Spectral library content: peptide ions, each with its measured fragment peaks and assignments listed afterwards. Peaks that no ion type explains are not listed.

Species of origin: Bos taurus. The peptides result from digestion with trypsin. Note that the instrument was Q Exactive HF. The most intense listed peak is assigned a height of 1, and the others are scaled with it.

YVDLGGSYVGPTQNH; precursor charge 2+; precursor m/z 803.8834
136.076 [1.000] imm(Y)
171.113 [0.114] int LG
230.113 [0.071] int TQ
235.144 [0.657] a2+
263.138 [0.290] b2+
270.119 [0.155] y2+
378.166 [0.704] b3+
596.277 [0.245] y5+
635.290 [0.097] y6-H2O+
653.299 [0.788] y6+
752.366 [0.227] y7+
897.414 [0.072] y8-H2O+
915.426 [0.154] y8+
1059.481 [0.226] y10+
1116.505 [0.377] y11+
1229.591 [0.129] y12+
1320.616 [0.084] b13-NH3+
1344.611 [0.189] y13+
Estimated confidence: fairly confident